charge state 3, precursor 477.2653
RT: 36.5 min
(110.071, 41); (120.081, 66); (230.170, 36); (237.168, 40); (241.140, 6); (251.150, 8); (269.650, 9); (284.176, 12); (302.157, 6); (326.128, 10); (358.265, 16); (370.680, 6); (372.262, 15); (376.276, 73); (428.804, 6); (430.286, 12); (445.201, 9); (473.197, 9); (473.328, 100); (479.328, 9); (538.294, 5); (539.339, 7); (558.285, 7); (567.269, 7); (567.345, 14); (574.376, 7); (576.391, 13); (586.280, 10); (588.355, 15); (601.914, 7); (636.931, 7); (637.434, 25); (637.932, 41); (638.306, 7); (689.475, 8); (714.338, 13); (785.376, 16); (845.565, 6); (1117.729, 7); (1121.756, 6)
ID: FGMHLQAATPK[TMT6plex] 0.99
Formula: C62[13C]4H105N16[15N]O16S
Theoretical neutral mass: 1428.7750 Da
Mass error: -0.7 ppm
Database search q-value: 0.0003
Protein: Ornithine transcarbamylase, mitochondrial (Otc, P11725)
Residues: 211-221
Order not shown by the fragments: F1-H4
Peak annotations: 473.328 y2, 376.276 y1, 120.081 imm F, 110.071 imm H, 237.168 y2^2, 230.170 tag ion, 358.265 y1-H2O, 785.376 b7, 714.338 b6, 326.128 int GMH, 586.280 b5, 473.197 b4, 445.201 a4, 251.150 int HL, 574.376 y3, 558.285 a5

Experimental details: Sample: Mus musculus. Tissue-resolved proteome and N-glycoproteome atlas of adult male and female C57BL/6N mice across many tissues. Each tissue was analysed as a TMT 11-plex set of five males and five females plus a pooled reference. The sample: strain: C57BL/6N; sex: male and female mixed in TMT set. For digestion, trypsin was used. Instrument = Orbitrap Exploris 240; fragmentation = HCD.